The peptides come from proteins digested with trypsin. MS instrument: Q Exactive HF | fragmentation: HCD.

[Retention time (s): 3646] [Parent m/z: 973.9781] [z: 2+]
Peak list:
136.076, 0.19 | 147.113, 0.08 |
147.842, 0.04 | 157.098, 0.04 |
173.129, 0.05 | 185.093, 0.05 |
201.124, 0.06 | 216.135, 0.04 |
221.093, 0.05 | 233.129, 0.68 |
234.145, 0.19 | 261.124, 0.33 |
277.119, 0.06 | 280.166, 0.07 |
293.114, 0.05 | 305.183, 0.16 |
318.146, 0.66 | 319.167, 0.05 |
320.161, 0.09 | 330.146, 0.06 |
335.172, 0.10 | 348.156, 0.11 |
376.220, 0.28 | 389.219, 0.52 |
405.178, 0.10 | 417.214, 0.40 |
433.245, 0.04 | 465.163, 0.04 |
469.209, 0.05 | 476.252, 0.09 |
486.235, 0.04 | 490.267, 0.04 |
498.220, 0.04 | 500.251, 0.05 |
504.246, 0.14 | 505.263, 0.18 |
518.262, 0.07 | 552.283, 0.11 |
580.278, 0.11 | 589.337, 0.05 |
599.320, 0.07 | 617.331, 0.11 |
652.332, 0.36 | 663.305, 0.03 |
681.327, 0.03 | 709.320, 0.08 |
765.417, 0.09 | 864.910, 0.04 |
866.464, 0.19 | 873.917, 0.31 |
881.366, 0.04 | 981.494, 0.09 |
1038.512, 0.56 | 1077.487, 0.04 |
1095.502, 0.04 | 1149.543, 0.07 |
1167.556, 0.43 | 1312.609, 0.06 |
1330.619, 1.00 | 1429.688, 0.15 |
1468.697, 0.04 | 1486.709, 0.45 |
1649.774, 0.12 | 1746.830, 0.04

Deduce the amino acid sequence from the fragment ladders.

In neutral form, the 2+ precursor at m/z 973.9781 has a mass of 1945.942 Da.

y-ion ladder, read starting at the C-terminus, from H2O plus a proton (19.018):
y1 147.113: +128.095 = K
y3 305.183: +158.070 = perhaps A + S, or G + T (order unknown)
y4 376.220: +71.037 = A
y5 505.263: +129.043 = E
y6 652.332: +147.069 = F
y7 765.417: +113.085 = L/I
y8 866.464: +101.047 = T
y9 981.494: +115.030 = D
y10 1038.512: +57.018 = G
y11 1167.556: +129.044 = E
y12 1330.619: +163.063 = Y
y13 1429.688: +99.069 = V
y14 1486.709: +57.021 = G
y15 1649.774: +163.065 = Y
y16 1746.830: +97.056 = P
Last y -> MH+ (whole peptide): 200.12 = perhaps L/I + S, or T + V (order unknown)

b series, N-terminal residue first, counted from a proton (1.007):
b2 201.124: +200.117 = perhaps L/I + S, or T + V (order unknown)
b ion 518.262: +317.138 = perhaps M + W (order unknown)
b ion 617.331: +99.069 = V

Partial sequence: [gap 200.117]PYGVYEGDTLFEA[gap 158.070]K. L stands for leucine or isoleucine, which have the same mass.

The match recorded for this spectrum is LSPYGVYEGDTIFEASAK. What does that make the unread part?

200.117 = LS (calculated 200.116)
158.070 = SA (calculated 158.069)
Peptide mass: 1945.931 Da (calculated).

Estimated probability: 90%
Other candidates: LSPYGVYEGDTIFEAASK [5%]
Labelled peaks under the best match: imm Y = 136.076, y1 = 147.113, internal GV = 157.098, a2 = 173.129, internal SP = 185.093, b2 = 201.124, internal YG = 221.093, internal PY-CO = 233.129, internal PY = 261.124, internal FE = 277.119, b3-H2O = 280.166, internal YE = 293.114, y3 = 305.183, internal PYG = 318.146, internal YGV = 320.161, internal SPY-H2O = 330.146, internal SPY = 348.156, y4 = 376.220, internal SPYG = 405.178, internal PYGV = 417.214, internal YEGD = 465.163, a5 = 490.267, b5-H2O = 500.251, y5 = 505.263, b5 = 518.262, internal PYGVY = 580.278, a6 = 589.337, b6-H2O = 599.320, b6 = 617.331, y6 = 652.332, internal PYGVYE = 709.320, y7 = 765.417, y16-H2O²⁺ = 864.910, y8 = 866.464, y16²⁺ = 873.917, y9 = 981.494, y10 = 1038.512, y11-H2O = 1149.543, y11 = 1167.556, y12-H2O = 1312.609, y12 = 1330.619, y13 = 1429.688, y14-H2O = 1468.697, y14 = 1486.709, y15 = 1649.774, y16 = 1746.830